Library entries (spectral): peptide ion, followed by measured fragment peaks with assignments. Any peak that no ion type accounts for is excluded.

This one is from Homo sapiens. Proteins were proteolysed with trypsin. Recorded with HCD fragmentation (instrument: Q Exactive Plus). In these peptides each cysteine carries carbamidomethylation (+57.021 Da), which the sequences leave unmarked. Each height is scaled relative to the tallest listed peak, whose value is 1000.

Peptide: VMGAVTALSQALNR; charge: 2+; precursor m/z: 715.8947
m/z 101.071, Int. 133 "immonium Q"
m/z 104.053, Int. 62 "immonium M"
m/z 158.092, Int. 54 "y1-NH3"
m/z 175.119, Int. 474 "y1"
m/z 203.121, Int. 382 "a2"
m/z 228.134, Int. 116 "int. GAV"
m/z 231.116, Int. 148 "b2"
m/z 260.106, Int. 215 "int. MGA"
m/z 288.137, Int. 346 "b3"
m/z 311.170, Int. 70 "int. LSQ-H2O"
m/z 329.184, Int. 65 "int. LSQ"
m/z 331.179, Int. 247 "a4"
m/z 359.175, Int. 292 "b4"
m/z 473.281, Int. 46 "y4"
m/z 601.339, Int. 71 "y5"
m/z 688.373, Int. 433 "y6"
m/z 801.456, Int. 384 "y7"
m/z 872.493, Int. 371 "y8"
m/z 973.542, Int. 1000 "y9"
m/z 1072.615, Int. 326 "y10"
m/z 1200.668, Int. 430 "y12"
Confidence: 99%